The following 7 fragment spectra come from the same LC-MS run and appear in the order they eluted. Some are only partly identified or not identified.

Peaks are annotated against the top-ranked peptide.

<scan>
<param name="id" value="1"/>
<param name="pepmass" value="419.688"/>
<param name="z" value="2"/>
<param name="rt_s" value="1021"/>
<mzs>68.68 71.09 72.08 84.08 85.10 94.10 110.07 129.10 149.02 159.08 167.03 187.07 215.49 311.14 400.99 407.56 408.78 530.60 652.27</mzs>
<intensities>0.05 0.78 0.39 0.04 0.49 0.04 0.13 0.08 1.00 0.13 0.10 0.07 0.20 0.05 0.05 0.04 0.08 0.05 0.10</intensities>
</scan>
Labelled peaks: none
Sequence: no reliable match

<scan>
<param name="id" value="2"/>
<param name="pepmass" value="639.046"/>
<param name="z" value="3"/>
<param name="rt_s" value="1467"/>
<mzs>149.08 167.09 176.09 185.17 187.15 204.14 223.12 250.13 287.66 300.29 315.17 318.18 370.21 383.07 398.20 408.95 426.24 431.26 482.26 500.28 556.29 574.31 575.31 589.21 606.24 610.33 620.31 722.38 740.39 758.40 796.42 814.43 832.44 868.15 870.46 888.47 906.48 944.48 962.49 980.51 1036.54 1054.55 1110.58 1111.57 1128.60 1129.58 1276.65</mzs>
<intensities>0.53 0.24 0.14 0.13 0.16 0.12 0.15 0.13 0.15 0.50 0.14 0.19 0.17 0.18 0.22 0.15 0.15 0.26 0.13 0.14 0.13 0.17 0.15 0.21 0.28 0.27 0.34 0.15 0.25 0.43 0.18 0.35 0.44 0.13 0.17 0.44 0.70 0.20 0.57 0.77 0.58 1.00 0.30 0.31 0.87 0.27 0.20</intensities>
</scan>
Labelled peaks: none
Sequence: unassigned

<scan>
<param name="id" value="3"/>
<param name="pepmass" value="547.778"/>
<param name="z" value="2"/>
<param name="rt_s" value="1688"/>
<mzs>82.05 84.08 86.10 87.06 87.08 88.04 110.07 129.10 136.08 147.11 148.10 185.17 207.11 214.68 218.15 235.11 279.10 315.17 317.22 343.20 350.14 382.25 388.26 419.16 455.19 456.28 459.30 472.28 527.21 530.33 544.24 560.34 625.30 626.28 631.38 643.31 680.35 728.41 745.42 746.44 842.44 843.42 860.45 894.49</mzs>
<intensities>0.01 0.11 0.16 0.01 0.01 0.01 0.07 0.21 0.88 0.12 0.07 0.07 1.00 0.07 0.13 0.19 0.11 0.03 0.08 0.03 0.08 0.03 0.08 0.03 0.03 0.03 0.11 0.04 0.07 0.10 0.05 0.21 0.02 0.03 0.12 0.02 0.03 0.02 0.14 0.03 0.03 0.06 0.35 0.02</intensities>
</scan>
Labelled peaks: 84.08 [imm K-NH3], 86.10 [imm L/I], 87.06 [imm N], 88.04 [imm D], 129.10 [y1-H2O], 147.11 [y1], 207.11 [a2], 235.11 [b2], 350.14 [b3], 631.38 [y5], 745.42 [y6], 842.44 [y7-H2O], 843.42 [y7-NH3], 860.45 [y7]
Sequence: FSDNKELNK
Confidence: more likely than not
Alternative assignments: -

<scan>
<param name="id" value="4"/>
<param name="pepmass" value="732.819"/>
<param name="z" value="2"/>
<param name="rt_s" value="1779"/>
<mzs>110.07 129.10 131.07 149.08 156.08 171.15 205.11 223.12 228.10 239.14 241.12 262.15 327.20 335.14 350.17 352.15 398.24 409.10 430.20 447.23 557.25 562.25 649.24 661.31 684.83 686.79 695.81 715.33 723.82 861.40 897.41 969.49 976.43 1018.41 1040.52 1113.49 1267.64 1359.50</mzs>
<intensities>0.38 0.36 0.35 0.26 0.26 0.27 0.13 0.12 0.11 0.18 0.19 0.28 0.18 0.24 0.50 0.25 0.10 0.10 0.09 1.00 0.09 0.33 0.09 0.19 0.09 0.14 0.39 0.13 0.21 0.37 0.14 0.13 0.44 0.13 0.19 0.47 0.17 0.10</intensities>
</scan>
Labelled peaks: none
Sequence: not identified

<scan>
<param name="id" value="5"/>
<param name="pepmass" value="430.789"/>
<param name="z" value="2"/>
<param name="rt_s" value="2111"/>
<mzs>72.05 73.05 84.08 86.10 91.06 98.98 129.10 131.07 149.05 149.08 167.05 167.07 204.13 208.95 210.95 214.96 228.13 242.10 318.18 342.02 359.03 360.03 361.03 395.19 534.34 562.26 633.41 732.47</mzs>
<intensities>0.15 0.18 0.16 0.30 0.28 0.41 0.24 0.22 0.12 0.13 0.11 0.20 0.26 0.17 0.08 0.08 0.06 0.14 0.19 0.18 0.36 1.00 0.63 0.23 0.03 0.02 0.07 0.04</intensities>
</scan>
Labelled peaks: 84.08 [imm K-NH3], 86.10 [imm L/I], 534.34 [y4], 633.41 [y5], 732.47 [y6]
Sequence: KVVFVIR
Confidence: more likely than not
Alternative assignments: -

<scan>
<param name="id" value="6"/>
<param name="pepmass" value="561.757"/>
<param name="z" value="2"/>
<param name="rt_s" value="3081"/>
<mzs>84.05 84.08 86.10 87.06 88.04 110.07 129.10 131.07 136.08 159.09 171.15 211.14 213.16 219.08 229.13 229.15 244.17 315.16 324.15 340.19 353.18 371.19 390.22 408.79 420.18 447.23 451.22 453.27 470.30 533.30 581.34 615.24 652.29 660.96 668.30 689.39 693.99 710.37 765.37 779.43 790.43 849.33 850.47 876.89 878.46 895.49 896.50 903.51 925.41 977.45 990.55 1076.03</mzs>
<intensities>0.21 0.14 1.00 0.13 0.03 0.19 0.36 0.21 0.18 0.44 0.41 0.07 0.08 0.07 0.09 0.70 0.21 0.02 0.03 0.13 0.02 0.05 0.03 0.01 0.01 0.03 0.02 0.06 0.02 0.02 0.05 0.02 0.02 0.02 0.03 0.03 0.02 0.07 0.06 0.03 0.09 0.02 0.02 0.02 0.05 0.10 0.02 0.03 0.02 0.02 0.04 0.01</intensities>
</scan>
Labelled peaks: none
Sequence: no reliable match

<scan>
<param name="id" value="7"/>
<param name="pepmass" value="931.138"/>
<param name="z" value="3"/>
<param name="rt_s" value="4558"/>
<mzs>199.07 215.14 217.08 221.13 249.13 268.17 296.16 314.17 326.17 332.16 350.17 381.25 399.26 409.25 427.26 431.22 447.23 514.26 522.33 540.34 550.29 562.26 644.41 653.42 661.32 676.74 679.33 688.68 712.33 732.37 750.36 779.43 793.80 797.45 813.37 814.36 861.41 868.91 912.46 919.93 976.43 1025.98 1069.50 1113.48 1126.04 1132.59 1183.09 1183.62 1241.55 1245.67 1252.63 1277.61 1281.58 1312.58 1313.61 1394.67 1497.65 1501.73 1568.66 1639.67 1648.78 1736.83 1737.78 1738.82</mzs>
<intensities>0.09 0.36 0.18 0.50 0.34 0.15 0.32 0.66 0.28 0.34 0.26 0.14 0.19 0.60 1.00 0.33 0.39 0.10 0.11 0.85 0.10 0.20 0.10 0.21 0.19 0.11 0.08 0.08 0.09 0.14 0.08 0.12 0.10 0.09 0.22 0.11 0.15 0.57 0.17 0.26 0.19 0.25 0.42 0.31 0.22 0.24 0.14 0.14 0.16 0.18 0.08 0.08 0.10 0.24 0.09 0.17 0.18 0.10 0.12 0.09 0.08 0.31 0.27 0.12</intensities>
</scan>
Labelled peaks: none
Sequence: unassigned

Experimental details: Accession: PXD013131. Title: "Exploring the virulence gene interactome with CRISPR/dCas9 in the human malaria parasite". Species of origin: Plasmodium falciparum 3D7. Conditions of this sample: strain: 3D7. enzyme=trypsin. Fragmentation: HCD; instrument: Q Exactive HF-X.